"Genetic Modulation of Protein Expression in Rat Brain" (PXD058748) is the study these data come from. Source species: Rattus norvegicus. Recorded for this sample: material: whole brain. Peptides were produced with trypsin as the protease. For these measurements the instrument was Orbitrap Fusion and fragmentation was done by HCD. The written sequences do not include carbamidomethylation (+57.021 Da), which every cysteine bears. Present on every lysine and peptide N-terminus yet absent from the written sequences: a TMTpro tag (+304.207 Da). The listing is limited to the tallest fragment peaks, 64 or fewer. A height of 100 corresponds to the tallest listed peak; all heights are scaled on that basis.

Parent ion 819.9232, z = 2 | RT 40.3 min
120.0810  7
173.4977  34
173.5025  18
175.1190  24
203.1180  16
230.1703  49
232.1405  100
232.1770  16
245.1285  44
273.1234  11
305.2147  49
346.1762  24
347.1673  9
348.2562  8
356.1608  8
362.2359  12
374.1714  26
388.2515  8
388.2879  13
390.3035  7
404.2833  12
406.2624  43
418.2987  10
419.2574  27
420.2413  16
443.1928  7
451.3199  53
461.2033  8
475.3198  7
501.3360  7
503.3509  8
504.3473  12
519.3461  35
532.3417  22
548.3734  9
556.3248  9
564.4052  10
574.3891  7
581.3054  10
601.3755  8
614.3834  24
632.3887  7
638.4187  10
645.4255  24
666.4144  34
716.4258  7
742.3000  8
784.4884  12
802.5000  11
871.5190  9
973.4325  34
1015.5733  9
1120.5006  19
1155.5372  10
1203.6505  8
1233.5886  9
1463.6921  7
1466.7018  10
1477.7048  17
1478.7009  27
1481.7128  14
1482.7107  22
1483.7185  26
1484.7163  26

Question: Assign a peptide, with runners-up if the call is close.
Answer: TIFPNGSAAEDGR
Confidence: near certain

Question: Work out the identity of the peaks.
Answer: [(120.0810, "immonium F"), (175.1190, "y_1"), (232.1405, "y_2"), (305.2147, "whole tag"), (347.1673, "y_3"), (406.2624, "b_1"), (501.3360, "b_2-H2O"), (519.3461, "b_2"), (638.4187, "a_3"), (666.4144, "b_3"), (973.4325, "y_10"), (1120.5006, "y_11"), (1233.5886, "y_12")]

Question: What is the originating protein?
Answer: PDZ domain-containing protein 2 (Pdzd2, Q9QZR8), residues 567 to 579 (other genes whose proteins hold it: 1).

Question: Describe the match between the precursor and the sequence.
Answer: Computed m/z 819.9240, giving -0.9 ppm error.

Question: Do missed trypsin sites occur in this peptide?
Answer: Zero.

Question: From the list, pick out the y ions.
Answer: y1, y2, y3, y10, y11 and y12.